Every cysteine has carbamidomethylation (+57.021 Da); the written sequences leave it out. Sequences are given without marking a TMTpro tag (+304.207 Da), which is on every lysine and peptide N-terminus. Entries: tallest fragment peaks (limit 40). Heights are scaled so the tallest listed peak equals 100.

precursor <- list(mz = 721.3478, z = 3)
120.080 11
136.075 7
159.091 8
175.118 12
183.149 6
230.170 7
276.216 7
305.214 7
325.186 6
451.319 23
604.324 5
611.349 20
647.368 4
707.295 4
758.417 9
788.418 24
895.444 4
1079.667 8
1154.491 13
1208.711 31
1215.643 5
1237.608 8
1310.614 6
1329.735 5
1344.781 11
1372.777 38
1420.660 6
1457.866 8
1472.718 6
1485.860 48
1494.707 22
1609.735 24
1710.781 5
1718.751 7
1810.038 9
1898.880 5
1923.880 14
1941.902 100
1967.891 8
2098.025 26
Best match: M[+15.9949]TDQEAIQDLWQWR with a sodium ion in place of a proton (+21.982 Da); the site is not settled - 0.40
Precursor neutral mass: 2161.022 Da
What each peak is: y1 +R 175.118, y5 788.418, y11 1494.707, y12 +D 1609.735, y13 +T 1710.781, b8 1237.608, b3-CH4SO 604.324, b9-CH4SO 1310.614, Imm-W 159.091, intact tag 305.214

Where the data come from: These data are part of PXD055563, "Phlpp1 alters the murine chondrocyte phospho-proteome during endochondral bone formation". The analysed material came from Mus musculus. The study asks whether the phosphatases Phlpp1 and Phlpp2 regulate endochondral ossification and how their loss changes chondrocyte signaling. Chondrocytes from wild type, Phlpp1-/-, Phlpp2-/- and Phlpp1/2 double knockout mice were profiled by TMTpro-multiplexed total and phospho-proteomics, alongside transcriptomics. Experimental condition: material: chondrocytes; extract: total protein (unenriched); fraction: 12. The protein sample was treated with trypsin for digestion. The peptides were measured on Orbitrap Fusion Lumos.